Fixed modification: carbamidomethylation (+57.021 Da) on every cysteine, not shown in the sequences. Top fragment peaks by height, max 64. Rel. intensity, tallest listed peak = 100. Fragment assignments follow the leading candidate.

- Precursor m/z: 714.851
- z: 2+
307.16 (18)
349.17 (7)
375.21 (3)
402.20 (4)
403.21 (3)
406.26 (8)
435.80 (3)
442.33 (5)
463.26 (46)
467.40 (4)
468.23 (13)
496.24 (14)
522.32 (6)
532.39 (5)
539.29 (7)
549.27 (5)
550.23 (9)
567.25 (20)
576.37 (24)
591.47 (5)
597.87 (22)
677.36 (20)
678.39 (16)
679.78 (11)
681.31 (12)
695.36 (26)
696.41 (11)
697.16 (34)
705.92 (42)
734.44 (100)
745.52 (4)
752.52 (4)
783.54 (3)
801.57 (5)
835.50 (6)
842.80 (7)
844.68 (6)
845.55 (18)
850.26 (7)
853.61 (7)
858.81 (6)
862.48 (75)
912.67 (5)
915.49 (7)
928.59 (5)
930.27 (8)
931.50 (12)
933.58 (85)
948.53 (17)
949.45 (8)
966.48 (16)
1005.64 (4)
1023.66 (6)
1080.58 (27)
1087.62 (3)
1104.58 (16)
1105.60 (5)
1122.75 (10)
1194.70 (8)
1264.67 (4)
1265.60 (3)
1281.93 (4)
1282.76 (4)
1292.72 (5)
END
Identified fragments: y2 307.16, b3 349.17, y3 406.26, y4 463.26, y9++ 467.40, a4 468.23, b4 496.24, a5 539.29, b5-H2O 549.27, b5-NH3 550.23, b5 567.25, y5 576.37, y11++ 597.87, y6 677.36, b6 695.36, b6 13C 696.41, prec-H2O++ 705.92, y7 734.44, b7 752.52, b8-H2O 835.50, y8-NH3 845.55, y8 862.48, y9-H2O 915.49, y9 933.58, b9-H2O 948.53, b9 966.48, b10-H2O 1005.64, b10 1023.66, y10 1080.58, b11-H2O 1104.58, y11 1194.70
Ranking:
1. FSNFAQGTIGVCK	very strong
PTMs: only the fixed ones
Chemical formula: C63H97N17O19S
Monoisotopic mass: 1427.6867 Da
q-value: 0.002
Source protein: Phosphoglycerate kinase (pgk, A6QF82)
Position in protein: 326-338
Protein's organism: Staphylococcus aureus
Observed mass: 1427.687 Da
Specificity: one end was not made by the enzyme
Residues whose order the peaks leave open: F1-S2, C12-K13

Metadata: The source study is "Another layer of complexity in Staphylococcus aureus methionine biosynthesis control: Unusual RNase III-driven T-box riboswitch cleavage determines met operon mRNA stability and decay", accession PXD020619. Sampled organism(s): Staphylococcus aureus subsp. aureus str. Newman. Experimental condition: strain: Newman; material: cells; medium: chemically defined medium without methionine; treatment: methionine addition after methionine deprivation; dose: 10 mM methionine. Protease used: trypsin. Fragments were measured at unit resolution, so match them within 0.5 m/z.